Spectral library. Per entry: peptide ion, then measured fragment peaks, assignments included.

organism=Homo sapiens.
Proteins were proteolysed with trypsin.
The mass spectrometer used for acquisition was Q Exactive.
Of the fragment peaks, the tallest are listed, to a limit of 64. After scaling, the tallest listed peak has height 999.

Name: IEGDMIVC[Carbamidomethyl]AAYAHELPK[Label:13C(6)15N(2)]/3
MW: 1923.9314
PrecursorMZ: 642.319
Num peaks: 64
133.043 110 imm. C(cam)
136.076 120 imm. Y
137.117 112 y1-H2O
155.127 102 y1
182.129 311
183.113 259
200.139 366
209.104 83
210.026 161
210.124 224
215.139 999 a2
217.137 195
228.135 157
233.165 95
234.170 109 y2-H2O
243.134 409 b2
245.134 135
252.180 485 y2
267.108 140
272.175 85
284.088 206 int. EGD-H2O
302.099 306 int. EGD
303.112 151 int. C[Carbamidomethyl]AA
304.096 524 int. GDM
338.146 137 int. AHE
339.130 213
357.141 98
357.192 131
362.184 132 int. HEL-H2O
365.266 149 y3
380.193 123 int. HEL
389.185 101
415.129 112
417.181 170 int. GDMI
433.139 106 int. EGDM
451.230 113 int. AHEL
483.297 117
494.308 85 y4
498.808 92
501.213 140 int. YAHE
528.213 104 b5-H2O
546.225 104 b5
572.249 117
584.288 109 y10²⁺
596.377 318
614.294 132
631.370 194 y5
634.356 164
685.329 132
702.407 204 y6
711.402 155
756.370 158
798.434 560
803.314 222
865.470 189 y7
902.382 154
911.517 293
916.405 247
936.505 188 y8
1007.541 237 y9
1015.457 161
1058.589 658
1167.574 396 y10
1266.645 327 y11
Match confidence: almost certain

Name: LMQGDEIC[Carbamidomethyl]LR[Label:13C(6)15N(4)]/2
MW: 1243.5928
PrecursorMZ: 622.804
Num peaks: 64
86.097 537 imm. L/I
88.040 32 imm. D
92.017 160
101.071 328 imm. Q
102.055 41 imm. E
103.022 34
104.053 273 imm. M
110.071 186
115.021 47
120.081 43
124.112 90
129.103 111
133.043 32 imm. C(cam)
134.994 31
136.076 58
137.117 42
149.075 76
157.134 60
159.113 55
160.043 99
169.134 999
175.120 88
176.020 135
178.053 337
183.150 49
185.128 215 y1
197.128 42
201.058 48
201.123 41
210.026 117
211.145 41
212.041 38
217.137 533 a2
228.106 32
245.078 64 int. DE
245.132 103 b2
246.128 43
260.042 128
260.106 61 int. MQ
280.108 70
283.103 30
284.088 51 int. GDE-H2O
298.212 80 y2
301.115 31 int. QGD
302.098 30 int. GDE
386.171 184
395.121 33
411.201 34
413.132 54
440.217 44
458.243 276 y3
480.213 45
491.738 256 y8-H2O²⁺
500.284 151
571.326 151 y4
580.294 35
615.309 44
682.357 53 y5-H2O
700.368 173 y5
815.392 72 y6
872.418 330 y7
982.455 47 y8-H2O
983.454 117 y8-NH3
1000.471 203 y8
Match confidence: almost certain